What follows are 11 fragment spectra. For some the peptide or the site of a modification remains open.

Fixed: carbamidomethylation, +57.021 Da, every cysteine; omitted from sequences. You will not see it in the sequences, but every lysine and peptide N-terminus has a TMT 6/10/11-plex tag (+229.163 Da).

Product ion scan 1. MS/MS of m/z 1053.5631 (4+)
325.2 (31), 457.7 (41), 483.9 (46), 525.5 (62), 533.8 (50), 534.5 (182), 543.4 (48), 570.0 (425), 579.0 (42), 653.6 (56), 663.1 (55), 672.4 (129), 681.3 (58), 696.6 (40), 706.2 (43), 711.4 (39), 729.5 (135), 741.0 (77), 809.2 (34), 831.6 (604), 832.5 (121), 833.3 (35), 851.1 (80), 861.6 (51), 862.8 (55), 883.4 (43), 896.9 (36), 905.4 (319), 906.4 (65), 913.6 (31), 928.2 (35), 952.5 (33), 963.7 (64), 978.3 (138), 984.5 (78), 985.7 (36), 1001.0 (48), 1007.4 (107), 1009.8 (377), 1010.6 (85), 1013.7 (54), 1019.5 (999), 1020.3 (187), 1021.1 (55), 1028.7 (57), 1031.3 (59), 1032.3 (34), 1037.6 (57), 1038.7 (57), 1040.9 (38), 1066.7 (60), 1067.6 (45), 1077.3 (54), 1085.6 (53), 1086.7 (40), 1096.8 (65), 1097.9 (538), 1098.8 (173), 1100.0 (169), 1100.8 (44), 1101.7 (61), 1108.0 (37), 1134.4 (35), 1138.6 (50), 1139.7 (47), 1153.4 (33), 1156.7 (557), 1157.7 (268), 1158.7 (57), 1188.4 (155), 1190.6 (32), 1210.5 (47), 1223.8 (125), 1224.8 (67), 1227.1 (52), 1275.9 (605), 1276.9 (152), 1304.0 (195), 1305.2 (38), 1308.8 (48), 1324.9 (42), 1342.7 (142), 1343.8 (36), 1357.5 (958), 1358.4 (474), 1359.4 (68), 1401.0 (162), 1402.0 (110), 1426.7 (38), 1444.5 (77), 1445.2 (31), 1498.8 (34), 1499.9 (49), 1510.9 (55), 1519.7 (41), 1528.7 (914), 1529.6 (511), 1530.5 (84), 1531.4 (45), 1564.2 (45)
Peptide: VTLEGPSATAPASSPGLAKPQMPPGPCSPGPLAQLQSR
Confidence in the match: highly likely, 90%
Runners-up: none
Modifications: only the fixed ones
Chemical formula: C178[13C]8H306N48[15N]2O56S2
Peak assignments: 543.4: b3, 672.4: b4, 711.4: b5-H2O, 729.5: b5, 831.6: y16 2+, 905.4: y24 3+, 913.6: b7, 984.5: b8, 985.7: b8 isotope, 1009.8: y19 2+, 1019.5: y28 3+, 1066.7: y10, 1085.6: b9, 1086.7: b9 isotope, 1097.9: b19 2+, 1138.6: b10-H2O, 1156.7: b10, 1157.7: b10 isotope, 1188.4: y20 2+, 1223.8: y21 2+ or y35 3+, 1275.9: b22 2+, 1308.8: y23 2+, 1357.5: y24 2+, 1401.0: y25 2+, 1444.5: y26 2+, 1498.8: b14, 1528.7: y28 2+

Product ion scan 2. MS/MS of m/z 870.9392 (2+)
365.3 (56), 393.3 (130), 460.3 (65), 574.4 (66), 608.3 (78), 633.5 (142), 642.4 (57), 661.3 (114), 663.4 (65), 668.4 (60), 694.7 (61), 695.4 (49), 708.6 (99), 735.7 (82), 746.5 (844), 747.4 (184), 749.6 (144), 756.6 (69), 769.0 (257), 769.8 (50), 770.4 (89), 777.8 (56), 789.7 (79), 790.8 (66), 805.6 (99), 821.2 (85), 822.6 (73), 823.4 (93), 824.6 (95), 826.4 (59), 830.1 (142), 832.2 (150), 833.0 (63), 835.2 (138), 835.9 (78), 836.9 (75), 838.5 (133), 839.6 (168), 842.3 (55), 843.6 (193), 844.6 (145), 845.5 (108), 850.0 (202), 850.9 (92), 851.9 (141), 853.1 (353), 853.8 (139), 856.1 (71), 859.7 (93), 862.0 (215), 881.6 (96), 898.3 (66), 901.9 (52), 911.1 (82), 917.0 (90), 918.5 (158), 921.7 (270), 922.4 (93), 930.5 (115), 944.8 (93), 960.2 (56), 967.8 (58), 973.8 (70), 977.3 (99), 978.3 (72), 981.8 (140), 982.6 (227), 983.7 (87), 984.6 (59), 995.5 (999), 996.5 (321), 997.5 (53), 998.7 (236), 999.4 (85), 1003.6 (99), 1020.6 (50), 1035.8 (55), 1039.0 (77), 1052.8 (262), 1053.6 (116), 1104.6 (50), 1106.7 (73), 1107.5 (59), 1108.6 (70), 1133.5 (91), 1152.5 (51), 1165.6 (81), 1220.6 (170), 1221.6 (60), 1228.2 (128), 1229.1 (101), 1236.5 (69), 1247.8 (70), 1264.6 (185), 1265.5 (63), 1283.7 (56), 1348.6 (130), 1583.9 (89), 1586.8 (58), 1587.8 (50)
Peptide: YQSSQGDIGVSQSR
Confidence in the match: almost certain, 99%
Runners-up: none
Modifications: only the fixed ones
Chemical formula: C69[13C]4H118N21[15N]O27
Peak assignments: 365.3: a1, 393.3: b1, 608.3: b3, 633.5: y6, 695.4: b4, 746.5: y7, 747.4: y7 isotope, 823.4: b5, 862.0: precursor-H2O 2+, 918.5: y9, 995.5: b7, 996.5: b7 isotope, 1108.6: b8, 1133.5: y11, 1165.6: b9, 1220.6: y12, 1221.6: y12 isotope, 1247.8: b10-NH3, 1264.6: b10, 1265.5: b10 isotope, 1348.6: y13

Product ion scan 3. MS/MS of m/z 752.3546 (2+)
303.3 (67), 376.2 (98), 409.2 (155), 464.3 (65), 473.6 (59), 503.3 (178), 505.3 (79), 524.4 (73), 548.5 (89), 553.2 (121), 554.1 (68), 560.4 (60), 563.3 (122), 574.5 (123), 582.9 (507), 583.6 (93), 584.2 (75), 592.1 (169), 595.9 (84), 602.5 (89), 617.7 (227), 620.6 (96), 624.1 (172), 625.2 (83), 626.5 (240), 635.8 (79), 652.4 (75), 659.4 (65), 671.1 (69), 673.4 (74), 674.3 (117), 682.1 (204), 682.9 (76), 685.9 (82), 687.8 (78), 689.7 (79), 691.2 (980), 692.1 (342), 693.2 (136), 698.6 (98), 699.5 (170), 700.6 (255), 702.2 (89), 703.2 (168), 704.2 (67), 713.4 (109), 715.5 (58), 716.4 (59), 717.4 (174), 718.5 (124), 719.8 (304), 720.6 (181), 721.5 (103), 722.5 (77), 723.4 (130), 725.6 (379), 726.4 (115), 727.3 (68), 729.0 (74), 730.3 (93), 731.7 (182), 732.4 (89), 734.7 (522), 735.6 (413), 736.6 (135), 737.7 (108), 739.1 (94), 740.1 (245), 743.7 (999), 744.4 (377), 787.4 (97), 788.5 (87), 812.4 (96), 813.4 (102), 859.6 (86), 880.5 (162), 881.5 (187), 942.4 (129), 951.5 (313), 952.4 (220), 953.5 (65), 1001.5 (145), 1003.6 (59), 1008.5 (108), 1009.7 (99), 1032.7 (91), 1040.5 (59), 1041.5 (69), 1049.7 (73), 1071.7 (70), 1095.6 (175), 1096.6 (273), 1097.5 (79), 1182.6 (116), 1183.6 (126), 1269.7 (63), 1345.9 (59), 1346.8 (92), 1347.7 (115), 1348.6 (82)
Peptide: SFVESTAGSSSES
Confidence in the match: almost certain, 99%
Runners-up: none
Modifications: only the fixed ones
Chemical formula: C59[13C]4H99N14[15N]O27
Peak assignments: 409.2: y4, 464.3: b2, 553.2: y6, 563.3: b3, 624.1: y7, 625.2: y7 isotope, 674.3: b4-H2O, 725.6: y8, 743.7: precursor-H2O 2+, 812.4: y9, 880.5: b6, 951.5: b7, 952.4: b7 isotope, 1008.5: b8, 1040.5: y11, 1095.6: b9, 1182.6: b10, 1269.7: b11

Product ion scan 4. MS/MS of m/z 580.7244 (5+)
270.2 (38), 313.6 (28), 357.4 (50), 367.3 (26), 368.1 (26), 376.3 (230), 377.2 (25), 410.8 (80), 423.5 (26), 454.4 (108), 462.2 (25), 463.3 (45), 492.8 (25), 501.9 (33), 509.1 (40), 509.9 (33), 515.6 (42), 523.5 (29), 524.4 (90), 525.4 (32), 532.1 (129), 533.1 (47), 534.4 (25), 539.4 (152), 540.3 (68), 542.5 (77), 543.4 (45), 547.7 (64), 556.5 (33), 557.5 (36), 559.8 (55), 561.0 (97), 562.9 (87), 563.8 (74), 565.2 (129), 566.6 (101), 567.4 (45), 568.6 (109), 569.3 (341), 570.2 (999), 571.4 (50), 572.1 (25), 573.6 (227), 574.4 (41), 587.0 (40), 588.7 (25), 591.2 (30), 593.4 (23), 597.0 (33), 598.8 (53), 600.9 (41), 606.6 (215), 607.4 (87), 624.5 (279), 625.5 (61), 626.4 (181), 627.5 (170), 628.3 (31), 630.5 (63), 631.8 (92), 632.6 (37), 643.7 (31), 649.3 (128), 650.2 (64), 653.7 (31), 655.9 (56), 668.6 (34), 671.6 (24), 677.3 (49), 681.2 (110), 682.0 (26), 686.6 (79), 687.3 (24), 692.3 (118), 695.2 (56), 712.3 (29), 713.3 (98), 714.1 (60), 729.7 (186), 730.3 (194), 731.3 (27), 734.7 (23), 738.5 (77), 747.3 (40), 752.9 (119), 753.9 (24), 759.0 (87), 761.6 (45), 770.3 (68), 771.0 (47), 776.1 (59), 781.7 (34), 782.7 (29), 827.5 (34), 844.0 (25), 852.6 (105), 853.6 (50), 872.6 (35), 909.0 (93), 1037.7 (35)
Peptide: SKELTTEIDNNIEQISSYK
Confidence in the match: almost certain, 99%
Runners-up: none
Modifications: only the fixed ones
Chemical formula: C118[13C]12H214N27[15N]3O43
Peak assignments: 376.3: y1, 377.2: y1 isotope, 539.4: y2, 540.3: y2 isotope, 624.5: b7 2+, 626.4: y3, 681.2: b8 2+, 713.3: y4 or y10 2+, 729.7: b9-H2O 2+, 852.6: b11 2+, 909.0: b12 2+

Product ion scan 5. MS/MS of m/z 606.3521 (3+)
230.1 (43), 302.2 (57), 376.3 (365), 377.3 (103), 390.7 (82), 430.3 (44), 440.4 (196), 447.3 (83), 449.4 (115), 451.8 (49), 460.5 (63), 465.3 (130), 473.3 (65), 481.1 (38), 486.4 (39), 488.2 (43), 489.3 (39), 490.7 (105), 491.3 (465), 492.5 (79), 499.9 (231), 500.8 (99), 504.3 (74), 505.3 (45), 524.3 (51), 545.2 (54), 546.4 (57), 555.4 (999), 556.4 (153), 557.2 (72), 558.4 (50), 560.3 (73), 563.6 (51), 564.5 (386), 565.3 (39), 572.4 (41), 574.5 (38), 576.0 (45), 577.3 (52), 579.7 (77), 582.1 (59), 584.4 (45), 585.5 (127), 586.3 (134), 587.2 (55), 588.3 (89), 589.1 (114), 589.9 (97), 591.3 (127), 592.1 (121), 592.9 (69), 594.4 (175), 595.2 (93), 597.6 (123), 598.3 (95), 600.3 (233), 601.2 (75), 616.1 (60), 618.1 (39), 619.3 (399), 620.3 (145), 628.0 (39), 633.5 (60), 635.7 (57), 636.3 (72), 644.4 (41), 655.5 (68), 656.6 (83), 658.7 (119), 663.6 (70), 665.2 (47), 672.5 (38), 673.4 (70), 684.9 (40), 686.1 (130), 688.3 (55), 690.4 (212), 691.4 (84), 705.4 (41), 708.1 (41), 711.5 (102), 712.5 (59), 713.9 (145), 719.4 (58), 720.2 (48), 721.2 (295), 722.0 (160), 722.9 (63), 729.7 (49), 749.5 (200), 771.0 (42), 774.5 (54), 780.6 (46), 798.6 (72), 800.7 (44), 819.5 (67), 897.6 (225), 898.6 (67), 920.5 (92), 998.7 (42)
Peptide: ISPALSVTEAQDK
Confidence in the match: almost certain, 99%
Runners-up: none
Modifications: only the fixed ones
Chemical formula: C74[13C]8H139N17[15N]2O26
Peak assignments: 376.3: y1, 377.3: y1 isotope, 430.3: b2, 440.4: b7-H2O 2+, 449.4: b7 2+, 491.3: y2, 492.5: y2 isotope, 499.9: b8 2+, 555.4: b9-H2O 2+, 564.5: b9 2+, 619.3: y3, 620.3: y3 isotope, 673.4: y4-NH3, 690.4: y4, 691.4: y4 isotope, 711.5: b5, 798.6: b6, 819.5: y5, 897.6: b7, 898.6: b7 isotope, 920.5: y6, 998.7: b8

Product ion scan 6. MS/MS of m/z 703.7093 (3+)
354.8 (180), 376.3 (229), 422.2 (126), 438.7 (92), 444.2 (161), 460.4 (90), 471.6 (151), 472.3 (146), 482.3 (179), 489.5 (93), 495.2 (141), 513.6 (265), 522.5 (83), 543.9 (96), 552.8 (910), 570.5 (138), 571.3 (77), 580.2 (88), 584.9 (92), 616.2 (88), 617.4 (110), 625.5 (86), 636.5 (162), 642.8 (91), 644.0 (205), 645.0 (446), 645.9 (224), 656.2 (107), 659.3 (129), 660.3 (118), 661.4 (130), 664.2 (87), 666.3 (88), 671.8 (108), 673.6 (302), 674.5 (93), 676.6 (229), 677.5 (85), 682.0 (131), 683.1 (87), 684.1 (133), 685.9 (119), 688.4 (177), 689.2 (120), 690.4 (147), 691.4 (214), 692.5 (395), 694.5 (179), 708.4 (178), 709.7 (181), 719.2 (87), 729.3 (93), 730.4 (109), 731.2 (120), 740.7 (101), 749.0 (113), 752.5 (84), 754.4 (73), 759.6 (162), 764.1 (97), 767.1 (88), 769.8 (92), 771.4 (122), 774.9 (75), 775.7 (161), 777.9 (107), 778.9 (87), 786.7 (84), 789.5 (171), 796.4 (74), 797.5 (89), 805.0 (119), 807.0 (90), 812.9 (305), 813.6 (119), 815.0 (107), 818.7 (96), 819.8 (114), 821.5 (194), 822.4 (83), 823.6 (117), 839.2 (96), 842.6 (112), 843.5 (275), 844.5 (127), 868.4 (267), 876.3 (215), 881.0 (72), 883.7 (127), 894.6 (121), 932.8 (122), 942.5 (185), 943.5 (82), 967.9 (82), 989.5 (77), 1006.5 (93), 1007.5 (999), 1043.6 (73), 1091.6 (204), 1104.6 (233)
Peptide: WNEALVTNMLPEHVAR
Confidence in the match: highly likely, 90%
Runners-up: none
Modifications: only the fixed ones
Chemical formula: C91[13C]4H150N25[15N]O26S
Peak assignments: 482.3: y4, 645.0: b9 2+, 659.3: b3, 690.4: y12 2+ or y6-H2O, 691.4: y6-NH3, 692.5: b10-H2O 2+, 708.4: y6, 730.4: b4, 821.5: y7, 822.4: y7 isotope, 843.5: b5, 844.5: b5 isotope, 942.5: b6, 943.5: b6 isotope, 1043.6: b7

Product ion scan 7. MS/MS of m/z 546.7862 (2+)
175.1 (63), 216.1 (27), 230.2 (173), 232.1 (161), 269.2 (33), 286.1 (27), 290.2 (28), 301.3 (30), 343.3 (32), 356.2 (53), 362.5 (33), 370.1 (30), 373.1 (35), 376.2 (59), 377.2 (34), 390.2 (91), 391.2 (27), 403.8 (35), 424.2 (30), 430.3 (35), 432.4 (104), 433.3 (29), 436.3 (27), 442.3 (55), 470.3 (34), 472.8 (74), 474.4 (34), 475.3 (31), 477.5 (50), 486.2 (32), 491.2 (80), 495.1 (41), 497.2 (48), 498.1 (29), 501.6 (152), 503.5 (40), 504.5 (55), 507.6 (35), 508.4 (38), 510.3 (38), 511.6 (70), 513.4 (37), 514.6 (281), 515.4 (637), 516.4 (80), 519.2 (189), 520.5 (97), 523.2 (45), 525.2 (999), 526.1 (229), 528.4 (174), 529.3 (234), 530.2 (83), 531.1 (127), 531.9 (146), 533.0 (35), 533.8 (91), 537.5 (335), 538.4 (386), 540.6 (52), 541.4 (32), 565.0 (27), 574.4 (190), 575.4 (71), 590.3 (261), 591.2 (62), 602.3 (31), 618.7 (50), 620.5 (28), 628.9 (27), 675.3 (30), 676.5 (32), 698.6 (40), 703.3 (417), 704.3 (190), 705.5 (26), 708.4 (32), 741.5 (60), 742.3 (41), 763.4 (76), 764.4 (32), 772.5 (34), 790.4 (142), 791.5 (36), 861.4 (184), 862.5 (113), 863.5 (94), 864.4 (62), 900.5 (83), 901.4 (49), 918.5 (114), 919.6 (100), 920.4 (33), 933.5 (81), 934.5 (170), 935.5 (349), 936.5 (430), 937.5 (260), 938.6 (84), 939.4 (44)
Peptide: CEALSQR
Confidence in the match: almost certain, 98%
Runners-up: none
Modifications: only the fixed ones
Chemical formula: C41[13C]4H78N13[15N]O15S
Peak assignments: 175.1: y1, 390.2: y3 or b1, 486.2: y4-NH3, 491.2: a2, 519.2: b2, 537.5: precursor-H2O 2+, 574.4: y5, 575.4: y5 isotope, 590.3: b3, 591.2: b3 isotope, 703.3: y6, 704.3: y6 isotope, 772.5: b5-H2O, 790.4: b5, 791.5: b5 isotope, 900.5: b6-H2O, 918.5: b6

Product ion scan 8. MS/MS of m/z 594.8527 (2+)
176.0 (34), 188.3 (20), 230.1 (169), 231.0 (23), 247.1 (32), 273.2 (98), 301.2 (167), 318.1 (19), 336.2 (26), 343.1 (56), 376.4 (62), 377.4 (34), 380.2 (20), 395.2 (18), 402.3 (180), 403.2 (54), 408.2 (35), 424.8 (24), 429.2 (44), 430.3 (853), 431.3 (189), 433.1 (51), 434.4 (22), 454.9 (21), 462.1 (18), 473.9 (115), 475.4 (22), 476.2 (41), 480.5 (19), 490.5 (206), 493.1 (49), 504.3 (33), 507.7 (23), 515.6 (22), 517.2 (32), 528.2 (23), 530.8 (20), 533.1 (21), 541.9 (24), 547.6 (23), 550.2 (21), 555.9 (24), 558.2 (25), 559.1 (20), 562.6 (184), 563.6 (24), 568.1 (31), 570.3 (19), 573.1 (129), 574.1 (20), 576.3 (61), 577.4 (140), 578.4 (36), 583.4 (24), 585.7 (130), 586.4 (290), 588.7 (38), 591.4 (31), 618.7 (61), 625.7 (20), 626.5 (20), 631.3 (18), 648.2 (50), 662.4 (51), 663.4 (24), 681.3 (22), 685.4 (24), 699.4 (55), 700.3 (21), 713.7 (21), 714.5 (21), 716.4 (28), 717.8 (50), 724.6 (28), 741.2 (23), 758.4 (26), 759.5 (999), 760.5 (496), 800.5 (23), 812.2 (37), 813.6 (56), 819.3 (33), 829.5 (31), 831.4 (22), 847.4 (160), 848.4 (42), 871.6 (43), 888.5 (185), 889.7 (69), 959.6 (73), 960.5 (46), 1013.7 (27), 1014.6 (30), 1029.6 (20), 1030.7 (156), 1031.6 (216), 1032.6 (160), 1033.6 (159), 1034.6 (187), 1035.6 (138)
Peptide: AEPATGGK
Confidence in the match: almost certain, 99%
Runners-up: none
Modifications: only the fixed ones
Chemical formula: C46[13C]8H91N11[15N]2O16
Peak assignments: 273.2: a1, 301.2: b1, 376.4: y1, 402.3: a2, 430.3: b2, 431.3: b2 isotope, 490.5: y3, 585.7: precursor-H2O 2+, 591.4: y4, 662.4: y5, 663.4: y5 isotope, 699.4: b5, 700.3: b5 isotope, 759.5: y6, 760.5: y6 isotope, 888.5: y7, 889.7: y7 isotope

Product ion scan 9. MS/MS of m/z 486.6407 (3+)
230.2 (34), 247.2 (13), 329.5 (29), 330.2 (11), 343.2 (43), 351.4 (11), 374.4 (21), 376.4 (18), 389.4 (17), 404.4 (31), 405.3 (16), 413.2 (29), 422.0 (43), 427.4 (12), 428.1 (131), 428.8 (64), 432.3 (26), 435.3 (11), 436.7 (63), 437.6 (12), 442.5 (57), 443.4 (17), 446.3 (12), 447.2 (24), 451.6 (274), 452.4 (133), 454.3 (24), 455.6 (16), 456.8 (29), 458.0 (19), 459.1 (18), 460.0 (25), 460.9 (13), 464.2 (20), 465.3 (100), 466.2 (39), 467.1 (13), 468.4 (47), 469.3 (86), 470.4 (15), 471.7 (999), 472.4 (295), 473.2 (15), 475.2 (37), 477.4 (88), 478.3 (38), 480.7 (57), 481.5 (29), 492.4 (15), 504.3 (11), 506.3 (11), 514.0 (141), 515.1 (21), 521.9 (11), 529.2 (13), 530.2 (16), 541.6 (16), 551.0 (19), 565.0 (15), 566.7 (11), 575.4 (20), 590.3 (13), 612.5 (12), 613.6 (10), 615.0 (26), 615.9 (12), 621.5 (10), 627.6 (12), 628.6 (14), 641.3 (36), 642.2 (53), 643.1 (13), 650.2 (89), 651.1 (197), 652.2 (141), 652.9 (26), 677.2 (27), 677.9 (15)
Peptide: VEAGALLQAK
Confidence in the match: more likely than not, 65%
Runners-up: other (less likely, 35%)
Peak assignments: 447.2: y2, 465.3: y7 2+, 575.4: y3

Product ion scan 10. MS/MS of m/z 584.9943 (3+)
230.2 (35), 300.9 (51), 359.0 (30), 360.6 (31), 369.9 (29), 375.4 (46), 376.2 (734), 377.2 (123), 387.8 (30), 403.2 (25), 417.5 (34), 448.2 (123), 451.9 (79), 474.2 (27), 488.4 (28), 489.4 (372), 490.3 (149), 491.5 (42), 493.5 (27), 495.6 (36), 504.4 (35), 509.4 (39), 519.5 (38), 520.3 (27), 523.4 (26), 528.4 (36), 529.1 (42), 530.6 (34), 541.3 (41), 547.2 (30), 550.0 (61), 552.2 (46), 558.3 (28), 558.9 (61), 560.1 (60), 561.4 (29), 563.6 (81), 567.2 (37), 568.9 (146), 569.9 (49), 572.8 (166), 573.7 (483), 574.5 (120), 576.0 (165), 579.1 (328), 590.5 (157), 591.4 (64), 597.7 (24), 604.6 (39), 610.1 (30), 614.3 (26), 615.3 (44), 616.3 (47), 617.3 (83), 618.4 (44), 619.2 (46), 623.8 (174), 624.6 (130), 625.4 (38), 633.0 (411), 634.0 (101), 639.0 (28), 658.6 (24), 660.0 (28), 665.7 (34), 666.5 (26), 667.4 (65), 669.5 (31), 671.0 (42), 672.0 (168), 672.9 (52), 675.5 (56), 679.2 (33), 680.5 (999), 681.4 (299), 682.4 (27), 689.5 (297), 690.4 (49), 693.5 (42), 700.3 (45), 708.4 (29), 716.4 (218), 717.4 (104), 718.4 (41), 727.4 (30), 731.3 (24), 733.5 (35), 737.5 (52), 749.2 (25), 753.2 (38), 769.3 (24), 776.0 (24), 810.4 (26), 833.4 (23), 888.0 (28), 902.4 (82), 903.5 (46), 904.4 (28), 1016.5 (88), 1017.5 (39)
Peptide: NCLVGENFTIK
Confidence in the match: almost certain, 99%
Runners-up: none
Modifications: only the fixed ones
Chemical formula: C72[13C]8H131N17[15N]2O22S
Peak assignments: 376.2: y1, 377.2: y1 isotope, 489.4: y2, 490.3: y2 isotope, 568.9: y8 2+, 579.1: precursor-H2O 3+, 590.5: y3, 591.4: y3 isotope, 617.3: b3, 618.4: b3 isotope, 623.8: b9-H2O 2+, 633.0: b9 2+, 680.5: b10-H2O 2+, 689.5: b10 2+, 716.4: b4, 717.4: b4 isotope, 737.5: y4, 902.4: b6, 903.5: b6 isotope, 1016.5: b7, 1017.5: b7 isotope

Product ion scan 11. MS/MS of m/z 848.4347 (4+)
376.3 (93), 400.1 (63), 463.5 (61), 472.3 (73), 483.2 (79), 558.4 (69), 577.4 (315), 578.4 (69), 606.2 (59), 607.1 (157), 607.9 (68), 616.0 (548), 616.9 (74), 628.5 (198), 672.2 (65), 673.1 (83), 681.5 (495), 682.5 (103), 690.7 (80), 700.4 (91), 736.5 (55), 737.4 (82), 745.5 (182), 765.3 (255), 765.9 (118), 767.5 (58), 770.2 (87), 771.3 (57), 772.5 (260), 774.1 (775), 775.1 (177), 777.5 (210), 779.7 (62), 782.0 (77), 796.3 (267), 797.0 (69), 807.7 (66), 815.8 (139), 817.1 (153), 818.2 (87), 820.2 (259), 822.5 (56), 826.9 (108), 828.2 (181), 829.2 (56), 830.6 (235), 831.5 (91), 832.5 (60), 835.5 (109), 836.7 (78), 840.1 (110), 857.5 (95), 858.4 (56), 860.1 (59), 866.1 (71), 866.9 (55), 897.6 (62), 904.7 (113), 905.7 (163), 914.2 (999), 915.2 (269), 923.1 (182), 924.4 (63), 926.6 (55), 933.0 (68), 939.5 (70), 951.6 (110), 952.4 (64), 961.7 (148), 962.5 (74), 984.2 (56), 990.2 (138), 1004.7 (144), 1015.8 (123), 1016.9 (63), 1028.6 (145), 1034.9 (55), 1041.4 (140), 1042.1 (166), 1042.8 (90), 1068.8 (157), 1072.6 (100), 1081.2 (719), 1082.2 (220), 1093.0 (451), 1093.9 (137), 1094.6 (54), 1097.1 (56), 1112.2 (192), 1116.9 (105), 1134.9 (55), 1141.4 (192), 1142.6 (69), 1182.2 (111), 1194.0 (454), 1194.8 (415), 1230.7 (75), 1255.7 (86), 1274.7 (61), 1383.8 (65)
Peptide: GPVGSGSSGINIQCSTIGQMPNNQSINSK
Confidence in the match: almost certain, 99%
Runners-up: none
Modifications: only the fixed ones
Chemical formula: C134[13C]8H238N40[15N]2O49S2
Peak assignments: 376.3: y1, 463.5: y2, 483.2: b3, 577.4: y3, 578.4: y3 isotope, 616.0: y9 2+, 681.5: y10 2+, 745.5: y11 2+, 772.5: b14 2+, 774.1: y12 2+, 777.5: y5, 815.8: b15 2+, 857.5: b16-H2O 2+, 905.7: y6, 914.2: b17-H2O 2+, 923.1: b17 2+, 924.4: y15 2+, 951.6: b18 2+, 1004.7: y16 2+, 1015.8: b19 2+, 1028.6: b10, 1068.8: y17 2+, 1081.2: b20 2+, 1142.6: b11, 1182.2: y19 2+, 1230.7: y9, 1255.7: b12, 1383.8: b13

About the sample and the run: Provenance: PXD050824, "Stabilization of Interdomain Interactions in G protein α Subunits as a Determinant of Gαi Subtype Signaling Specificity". The sample was taken from Homo sapiens. Proximity-labeling proteomics compared the interaction partners of the closely related G protein subunits Gαi1 and Gαi2 to explain why Gαi1 engages targets such as PDZ-RhoGEF more strongly. Labeled proteins were digested on bead, multiplexed with TMT 11-plex and fractionated, so each run mixes all conditions. The digesting enzyme was trypsin. Peptides were fragmented with CID and the spectra were recorded on Orbitrap Fusion. Fragment masses are of low resolution, good to about 0.5 m/z.